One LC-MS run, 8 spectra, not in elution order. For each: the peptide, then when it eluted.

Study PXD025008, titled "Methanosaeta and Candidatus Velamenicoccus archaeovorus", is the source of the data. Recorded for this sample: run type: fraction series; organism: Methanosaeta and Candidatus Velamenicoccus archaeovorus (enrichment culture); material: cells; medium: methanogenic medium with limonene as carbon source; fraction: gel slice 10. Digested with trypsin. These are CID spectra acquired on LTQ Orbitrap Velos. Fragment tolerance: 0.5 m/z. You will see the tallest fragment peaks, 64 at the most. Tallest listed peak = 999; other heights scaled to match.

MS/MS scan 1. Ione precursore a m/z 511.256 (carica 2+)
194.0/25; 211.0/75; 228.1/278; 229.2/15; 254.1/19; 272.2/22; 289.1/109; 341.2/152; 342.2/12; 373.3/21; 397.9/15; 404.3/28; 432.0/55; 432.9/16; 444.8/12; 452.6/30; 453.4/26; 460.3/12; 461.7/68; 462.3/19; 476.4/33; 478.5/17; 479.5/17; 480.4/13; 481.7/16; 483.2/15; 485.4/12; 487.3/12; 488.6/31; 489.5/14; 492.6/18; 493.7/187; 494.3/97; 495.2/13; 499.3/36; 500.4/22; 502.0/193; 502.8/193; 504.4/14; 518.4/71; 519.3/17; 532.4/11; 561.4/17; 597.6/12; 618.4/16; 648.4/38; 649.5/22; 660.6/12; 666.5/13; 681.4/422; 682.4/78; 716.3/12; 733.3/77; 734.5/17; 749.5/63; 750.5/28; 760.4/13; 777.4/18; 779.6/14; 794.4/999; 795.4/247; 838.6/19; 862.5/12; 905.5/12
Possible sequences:
1. VQLYNDNR (0.99)
Peak assignments:
| m/z | ion |
|---|---|
| 211.0 | b2-NH3 |
| 228.1 | b2 |
| 272.2 | y2-NH3 |
| 289.1 | y2 |
| 341.2 | b3 |
| 404.3 | y3 |
| 461.7 | y7 2+ |
| 502.0 | parent-H2O 2+ |
| 518.4 | y4 |
| 519.3 | y4 13C |
| 681.4 | y5 |
| 682.4 | y5 13C |
| 733.3 | b6 |
| 734.5 | b6 13C |
| 794.4 | y6 |
| 795.4 | y6 13C |
Eluted at 21.8 min

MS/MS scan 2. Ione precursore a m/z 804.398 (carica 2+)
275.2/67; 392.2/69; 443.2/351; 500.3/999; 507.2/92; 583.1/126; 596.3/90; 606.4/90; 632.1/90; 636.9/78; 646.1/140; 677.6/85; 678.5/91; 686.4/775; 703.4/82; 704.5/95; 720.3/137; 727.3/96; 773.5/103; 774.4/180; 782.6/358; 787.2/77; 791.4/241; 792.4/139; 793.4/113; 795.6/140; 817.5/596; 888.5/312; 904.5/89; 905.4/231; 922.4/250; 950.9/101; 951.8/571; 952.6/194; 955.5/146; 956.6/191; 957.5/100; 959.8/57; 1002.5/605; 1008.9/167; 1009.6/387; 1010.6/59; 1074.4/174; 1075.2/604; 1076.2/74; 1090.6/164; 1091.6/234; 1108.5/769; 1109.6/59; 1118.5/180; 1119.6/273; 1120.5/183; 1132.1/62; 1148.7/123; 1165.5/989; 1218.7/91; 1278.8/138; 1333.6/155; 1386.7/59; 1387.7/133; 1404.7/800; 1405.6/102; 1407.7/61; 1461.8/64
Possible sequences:
1. VTEIYNAMWGPAAGK (0.99)
Peak assignments:
| m/z | ion |
|---|---|
| 275.2 | y3 |
| 443.2 | y5 or b4 |
| 500.3 | y6 |
| 606.4 | b5 |
| 686.4 | y7 |
| 703.4 | b6-NH3 |
| 704.5 | y13 2+ |
| 720.3 | b6 |
| 774.4 | b7-NH3 |
| 791.4 | b7 |
| 792.4 | b7 13C |
| 795.6 | parent-H2O 2+ |
| 817.5 | y8 |
| 888.5 | y9 |
| 904.5 | b8-H2O |
| 905.4 | b8-NH3 |
| 922.4 | b8 |
| 1002.5 | y10 |
| 1090.6 | b9-H2O |
| 1091.6 | b9-NH3 |
| 1108.5 | b9 |
| 1109.6 | b9 13C |
| 1165.5 | y11 |
| 1278.8 | y12 |
| 1333.6 | b12 |
| 1386.7 | b13-H2O |
| 1387.7 | b13-NH3 |
| 1404.7 | b13 |
| 1405.6 | b13 13C |
| 1407.7 | y13 |
| 1461.8 | b14 |
Eluted at 53.8 min

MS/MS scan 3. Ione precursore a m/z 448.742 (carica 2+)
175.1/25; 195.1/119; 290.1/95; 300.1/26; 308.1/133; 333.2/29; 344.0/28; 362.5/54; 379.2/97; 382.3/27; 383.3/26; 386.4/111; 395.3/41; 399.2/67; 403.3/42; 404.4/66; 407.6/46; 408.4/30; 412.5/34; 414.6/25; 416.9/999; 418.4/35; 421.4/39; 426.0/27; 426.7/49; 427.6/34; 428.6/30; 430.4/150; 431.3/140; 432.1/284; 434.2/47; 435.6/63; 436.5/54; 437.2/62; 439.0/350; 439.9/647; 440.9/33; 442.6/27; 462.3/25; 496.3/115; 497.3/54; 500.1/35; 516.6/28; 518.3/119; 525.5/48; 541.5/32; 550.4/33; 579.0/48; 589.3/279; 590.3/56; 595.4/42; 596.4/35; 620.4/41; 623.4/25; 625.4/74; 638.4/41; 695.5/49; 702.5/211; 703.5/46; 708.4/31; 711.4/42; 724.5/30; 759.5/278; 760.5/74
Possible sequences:
1. HGIAPM(+15.99)VR (0.99)
Peak assignments:
| m/z | ion |
|---|---|
| 175.1 | y1 |
| 195.1 | b2 |
| 290.1 | b3-H2O |
| 308.1 | b3 |
| 379.2 | b4 |
| 421.4 | y3 |
| 439.9 | parent-H2O 2+ |
| 518.3 | y4 |
| 589.3 | y5 |
| 590.3 | y5 13C |
| 623.4 | b6 |
| 702.5 | y6 |
| 703.5 | y6 13C |
| 759.5 | y7 |
| 760.5 | y7 13C |
Eluted at 12.8 min

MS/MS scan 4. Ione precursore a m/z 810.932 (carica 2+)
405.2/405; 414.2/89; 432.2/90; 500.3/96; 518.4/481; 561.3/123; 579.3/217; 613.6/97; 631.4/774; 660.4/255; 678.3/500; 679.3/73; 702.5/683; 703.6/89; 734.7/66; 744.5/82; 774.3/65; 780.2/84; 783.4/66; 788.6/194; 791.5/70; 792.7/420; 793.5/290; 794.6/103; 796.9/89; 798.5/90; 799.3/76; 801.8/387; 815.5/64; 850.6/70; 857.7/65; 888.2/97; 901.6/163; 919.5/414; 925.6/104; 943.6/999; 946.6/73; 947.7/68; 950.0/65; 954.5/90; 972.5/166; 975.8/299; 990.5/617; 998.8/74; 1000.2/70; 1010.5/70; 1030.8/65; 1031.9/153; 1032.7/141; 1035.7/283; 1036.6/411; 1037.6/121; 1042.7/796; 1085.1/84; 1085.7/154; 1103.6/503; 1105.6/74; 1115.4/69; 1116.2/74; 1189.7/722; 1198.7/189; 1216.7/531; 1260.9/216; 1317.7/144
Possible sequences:
1. DTGSAFVQIALLTER (0.99)
Peak assignments:
| m/z | ion |
|---|---|
| 405.2 | y3 |
| 414.2 | b5-H2O |
| 432.2 | b5 |
| 500.3 | y4-H2O |
| 518.4 | y4 |
| 561.3 | b6-H2O |
| 579.3 | b6 |
| 631.4 | y5 |
| 660.4 | b7-H2O |
| 678.3 | b7 |
| 679.3 | b7 13C |
| 702.5 | y6 |
| 703.6 | y6 13C |
| 798.5 | y7-NH3 |
| 801.8 | parent-H2O 2+ |
| 815.5 | y7 |
| 901.6 | b9-H2O |
| 919.5 | b9 |
| 925.6 | y8-H2O |
| 943.6 | y8 |
| 972.5 | b10-H2O |
| 990.5 | b10 |
| 1042.7 | y9 |
| 1085.7 | b11-H2O |
| 1103.6 | b11 |
| 1189.7 | y10 |
| 1198.7 | b12-H2O |
| 1216.7 | b12 |
| 1260.9 | y11 |
| 1317.7 | b13 |
Eluted at 74.0 min

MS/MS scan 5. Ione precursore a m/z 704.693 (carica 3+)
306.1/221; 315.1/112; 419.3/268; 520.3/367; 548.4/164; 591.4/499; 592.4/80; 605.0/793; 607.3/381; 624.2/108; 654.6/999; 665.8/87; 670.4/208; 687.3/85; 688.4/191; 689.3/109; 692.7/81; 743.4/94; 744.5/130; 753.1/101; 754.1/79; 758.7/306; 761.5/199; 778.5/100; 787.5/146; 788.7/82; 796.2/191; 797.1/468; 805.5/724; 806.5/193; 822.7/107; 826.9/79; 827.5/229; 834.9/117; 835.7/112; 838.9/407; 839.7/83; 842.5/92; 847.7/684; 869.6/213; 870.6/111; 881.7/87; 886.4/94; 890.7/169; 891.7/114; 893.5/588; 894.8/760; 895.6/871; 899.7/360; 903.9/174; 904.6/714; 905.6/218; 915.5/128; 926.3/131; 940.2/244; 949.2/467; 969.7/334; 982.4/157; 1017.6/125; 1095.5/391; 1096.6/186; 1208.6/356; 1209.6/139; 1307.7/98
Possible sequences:
1. SQVYEPDYLIVVDATLMR (0.99)
Peak assignments:
| m/z | ion |
|---|---|
| 306.1 | y2 |
| 315.1 | b3 |
| 419.3 | y3 |
| 520.3 | y4 |
| 548.4 | b9 2+ |
| 591.4 | y5 |
| 592.4 | y5 13C |
| 605.0 | b10 2+ |
| 607.3 | b5 |
| 654.6 | b11 2+ |
| 688.4 | y6-H2O |
| 689.3 | y6-H2O 13C |
| 744.5 | y13-H2O 2+ |
| 761.5 | b13 2+ |
| 797.1 | b14 2+ |
| 805.5 | y7 |
| 806.5 | y7 13C |
| 847.7 | b15 2+ |
| 899.7 | y15 2+ |
| 903.9 | b16 2+ |
| 904.6 | y8 |
| 905.6 | y8 13C |
| 949.2 | y16 2+ |
| 969.7 | b17 2+ |
| 982.4 | b8 |
| 1017.6 | y9 |
| 1095.5 | b9 |
| 1096.6 | b9 13C |
| 1208.6 | b10 |
| 1209.6 | b10 13C |
| 1307.7 | b11 |
Eluted at 74.9 min

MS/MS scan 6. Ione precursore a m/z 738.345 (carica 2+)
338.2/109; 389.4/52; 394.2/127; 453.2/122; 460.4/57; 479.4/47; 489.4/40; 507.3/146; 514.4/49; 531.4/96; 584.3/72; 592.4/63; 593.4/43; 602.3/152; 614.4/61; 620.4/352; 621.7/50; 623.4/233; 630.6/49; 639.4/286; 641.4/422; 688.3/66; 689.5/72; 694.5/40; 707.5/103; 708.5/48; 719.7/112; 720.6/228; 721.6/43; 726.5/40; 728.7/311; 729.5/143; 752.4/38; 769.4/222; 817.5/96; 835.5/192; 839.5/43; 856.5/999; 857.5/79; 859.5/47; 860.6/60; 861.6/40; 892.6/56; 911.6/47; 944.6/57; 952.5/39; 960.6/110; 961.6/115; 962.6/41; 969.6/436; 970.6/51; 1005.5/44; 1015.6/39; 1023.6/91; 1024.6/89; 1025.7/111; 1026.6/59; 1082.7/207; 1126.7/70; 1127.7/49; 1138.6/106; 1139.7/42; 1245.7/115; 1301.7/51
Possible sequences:
1. TEYLLSQGMDYR (0.99)
Peak assignments:
| m/z | ion |
|---|---|
| 338.2 | y2 |
| 394.2 | b3 |
| 453.2 | y3 |
| 479.4 | a4 |
| 489.4 | b4-H2O |
| 507.3 | b4 |
| 584.3 | y4 |
| 592.4 | a5 |
| 602.3 | b5-H2O |
| 620.4 | b5 |
| 623.4 | y10 2+ |
| 641.4 | y5 |
| 689.5 | b6-H2O |
| 707.5 | b6 |
| 708.5 | b6 13C |
| 752.4 | y6-NH3 |
| 769.4 | y6 |
| 817.5 | b7-H2O |
| 835.5 | b7 |
| 839.5 | y7-NH3 |
| 856.5 | y7 |
| 857.5 | y7 13C |
| 892.6 | b8 |
| 952.5 | y8-NH3 |
| 969.6 | y8 |
| 970.6 | y8 13C |
| 1005.5 | b9-H2O |
| 1023.6 | b9 |
| 1082.7 | y9 |
| 1138.6 | b10 |
| 1139.7 | b10 13C |
| 1245.7 | y10 |
| 1301.7 | b11 |
Eluted at 48.9 min

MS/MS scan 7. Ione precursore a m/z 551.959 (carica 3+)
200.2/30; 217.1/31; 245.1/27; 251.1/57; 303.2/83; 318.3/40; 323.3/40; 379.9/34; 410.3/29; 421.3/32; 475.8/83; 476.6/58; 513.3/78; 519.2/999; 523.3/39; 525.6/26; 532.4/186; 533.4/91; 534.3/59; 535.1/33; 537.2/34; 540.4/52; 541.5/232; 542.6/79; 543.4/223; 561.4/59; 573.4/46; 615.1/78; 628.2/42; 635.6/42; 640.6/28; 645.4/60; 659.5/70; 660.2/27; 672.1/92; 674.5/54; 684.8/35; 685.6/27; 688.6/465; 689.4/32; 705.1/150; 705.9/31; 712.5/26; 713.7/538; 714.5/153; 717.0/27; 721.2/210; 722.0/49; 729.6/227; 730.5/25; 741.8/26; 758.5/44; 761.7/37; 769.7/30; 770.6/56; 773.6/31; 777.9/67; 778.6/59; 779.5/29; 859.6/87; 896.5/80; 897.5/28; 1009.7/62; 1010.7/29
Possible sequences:
1. VPDNFPPEIIGGDKR (0.99)
Peak assignments:
| m/z | ion |
|---|---|
| 303.2 | y2 |
| 379.9 | y7 2+ |
| 519.2 | y14 3+ |
| 532.4 | y5 |
| 541.5 | y10 2+ |
| 573.4 | b5 |
| 615.1 | y11 2+ |
| 645.4 | y6 |
| 672.1 | y12 2+ |
| 729.6 | y13 2+ |
| 758.5 | y7 |
| 896.5 | b8 |
| 897.5 | b8 13C |
| 1009.7 | b9 |
| 1010.7 | b9 13C |
Eluted at 45.5 min

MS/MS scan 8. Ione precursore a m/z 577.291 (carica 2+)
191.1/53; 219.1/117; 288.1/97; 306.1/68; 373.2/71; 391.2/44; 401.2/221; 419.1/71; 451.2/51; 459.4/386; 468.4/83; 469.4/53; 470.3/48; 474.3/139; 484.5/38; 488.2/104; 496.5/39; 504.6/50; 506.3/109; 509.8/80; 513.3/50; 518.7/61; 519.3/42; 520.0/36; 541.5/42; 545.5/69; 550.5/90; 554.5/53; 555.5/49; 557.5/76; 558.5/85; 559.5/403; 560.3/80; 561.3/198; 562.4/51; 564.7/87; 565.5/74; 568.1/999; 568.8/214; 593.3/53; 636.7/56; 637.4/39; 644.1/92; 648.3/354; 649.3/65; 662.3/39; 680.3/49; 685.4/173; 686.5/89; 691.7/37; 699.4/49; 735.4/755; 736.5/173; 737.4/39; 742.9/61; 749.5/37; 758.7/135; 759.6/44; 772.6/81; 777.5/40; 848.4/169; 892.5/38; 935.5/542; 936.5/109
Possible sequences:
1. AFSISSSPTEK (0.99)
Peak assignments:
| m/z | ion |
|---|---|
| 191.1 | a2 |
| 219.1 | b2 |
| 288.1 | b3-H2O |
| 306.1 | b3 |
| 391.2 | a4 |
| 401.2 | b4-H2O |
| 459.4 | y9-H2O 2+ |
| 468.4 | y9 2+ |
| 474.3 | y4 |
| 488.2 | b5-H2O |
| 506.3 | b5 |
| 561.3 | y5 |
| 562.4 | y5 13C |
| 568.1 | parent-H2O 2+ |
| 593.3 | b6 |
| 648.3 | y6 |
| 649.3 | y6 13C |
| 662.3 | b7-H2O |
| 680.3 | b7 |
| 735.4 | y7 |
| 736.5 | y7 13C |
| 777.5 | b8 |
| 848.4 | y8 |
| 935.5 | y9 |
| 936.5 | y9 13C |
Eluted at 29.2 min